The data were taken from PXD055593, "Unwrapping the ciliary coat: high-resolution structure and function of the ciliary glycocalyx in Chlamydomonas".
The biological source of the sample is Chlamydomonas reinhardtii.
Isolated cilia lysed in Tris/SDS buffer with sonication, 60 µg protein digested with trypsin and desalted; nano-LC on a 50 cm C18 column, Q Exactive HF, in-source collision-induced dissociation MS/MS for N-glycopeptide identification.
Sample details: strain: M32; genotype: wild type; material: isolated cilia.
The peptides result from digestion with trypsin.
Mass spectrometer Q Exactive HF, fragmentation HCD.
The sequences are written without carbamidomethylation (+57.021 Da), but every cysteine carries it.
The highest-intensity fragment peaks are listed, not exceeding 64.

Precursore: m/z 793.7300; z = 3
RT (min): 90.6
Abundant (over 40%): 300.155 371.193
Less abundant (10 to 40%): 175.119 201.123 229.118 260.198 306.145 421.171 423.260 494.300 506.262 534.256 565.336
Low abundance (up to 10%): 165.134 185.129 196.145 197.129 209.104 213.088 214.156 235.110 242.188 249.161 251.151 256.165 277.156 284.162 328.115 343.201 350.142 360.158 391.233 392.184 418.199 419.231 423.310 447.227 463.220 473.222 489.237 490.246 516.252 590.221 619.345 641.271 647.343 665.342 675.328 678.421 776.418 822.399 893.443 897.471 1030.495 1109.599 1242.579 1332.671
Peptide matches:
- QLGTGDRPQLAPDHAFGQPSMR (0.90)
Molecular formula: C101H159N33O32S; Error: +5.5 ppm; Matched intensity: 11%; Cleavages seen: 7 of 21; Protein's organism: Chlamydomonas reinhardtii; Measured neutral mass: 2378.168 Da
Fragment annotation:
- y1, 175.12
- y4, 490.25
- y6, 675.33
- y7, 822.40
- y8, 893.44
- y8^2, 447.23
- y9, 1030.50
- y11, 1242.58
- y4-NH3, 473.22
- b13-NH3, 1332.67
- a2, 214.16